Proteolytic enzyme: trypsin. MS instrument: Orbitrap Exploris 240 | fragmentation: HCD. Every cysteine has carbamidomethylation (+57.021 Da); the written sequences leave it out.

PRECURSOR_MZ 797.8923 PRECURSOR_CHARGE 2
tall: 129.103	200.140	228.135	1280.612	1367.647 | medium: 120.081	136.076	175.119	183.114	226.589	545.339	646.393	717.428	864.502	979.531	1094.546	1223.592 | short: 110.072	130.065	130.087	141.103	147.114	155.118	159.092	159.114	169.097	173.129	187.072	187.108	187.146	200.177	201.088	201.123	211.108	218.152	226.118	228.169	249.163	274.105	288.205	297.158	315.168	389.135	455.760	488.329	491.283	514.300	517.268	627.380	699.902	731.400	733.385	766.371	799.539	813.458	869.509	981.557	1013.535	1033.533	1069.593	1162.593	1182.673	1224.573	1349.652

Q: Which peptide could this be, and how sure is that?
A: NLSGEDDFATGTVLR [high, 99%]

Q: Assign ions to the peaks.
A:
120.08 F immonium
173.13 internal LS-CO
175.12 y1
183.11 internal LS-H2O
187.07 internal GE
200.14 a2
201.12 internal LS
211.11 b2-NH3
228.14 b2
274.11 internal SGE
288.21 y2
297.16 b3-H2O
315.17 b3
389.14 internal SGED
488.33 y4
545.34 y5
646.39 y6
717.43 y7
864.50 y8
979.53 y9
1094.55 y10
1223.59 y11
1280.61 y12
1349.65 y13-H2O
1367.65 y13

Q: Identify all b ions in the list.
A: b2 and b3.

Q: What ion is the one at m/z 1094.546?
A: What appears at m/z 1094.546 is y10, namely the last 10 residues (DDFATGTVLR), charge 1+.

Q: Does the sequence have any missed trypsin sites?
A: None present.